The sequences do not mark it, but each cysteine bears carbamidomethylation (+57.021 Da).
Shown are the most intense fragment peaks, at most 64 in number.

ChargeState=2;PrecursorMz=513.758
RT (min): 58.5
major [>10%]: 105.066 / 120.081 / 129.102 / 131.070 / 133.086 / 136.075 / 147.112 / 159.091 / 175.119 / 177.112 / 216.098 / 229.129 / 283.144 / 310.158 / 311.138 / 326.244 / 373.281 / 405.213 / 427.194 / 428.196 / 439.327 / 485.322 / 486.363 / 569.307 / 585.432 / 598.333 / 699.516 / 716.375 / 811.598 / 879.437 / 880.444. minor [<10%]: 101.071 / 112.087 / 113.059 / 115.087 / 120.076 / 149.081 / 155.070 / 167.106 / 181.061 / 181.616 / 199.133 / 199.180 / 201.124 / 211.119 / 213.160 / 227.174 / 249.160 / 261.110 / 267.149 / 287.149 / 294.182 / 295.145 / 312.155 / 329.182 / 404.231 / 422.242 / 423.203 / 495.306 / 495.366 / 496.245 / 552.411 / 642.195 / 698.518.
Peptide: FYFFQFK
Assignment confidence: confident, 99%
Modified residues: none | Molecular formula: C56H67N9O10 | Theoretical neutral mass: 1025.5011 Da | Intensity explained: 38% | Cleavages seen: 6 of 6 | From protein: Ribosomal RNA-processing protein 8 (CG7137, Q7K2B0) | Location: 328-334 | Species: Drosophila melanogaster | Precursor neutral mass: 1025.501 Da | Cleavage: one end was not made by the enzyme
Labelled peaks:
147.11	y1
294.18	y2
422.24	y3
569.31	y4
716.38	y5
879.44	y6
311.14	b2
129.10	y1-H2O
404.23	y3-H2O
405.21	y3-NH3
283.14	a2
423.20	FFQ internal
101.07	Imm-Q
120.08	Imm-F
136.08	Imm-Y

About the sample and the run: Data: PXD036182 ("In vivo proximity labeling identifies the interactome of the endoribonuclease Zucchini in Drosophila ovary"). Sample from Drosophila melanogaster. The sample: material: ovary; extract: streptavidin-enriched biotinylated peptides. Digestion was done with trypsin. The fragmentation method was HCD, and the measurements were made on Orbitrap Eclipse.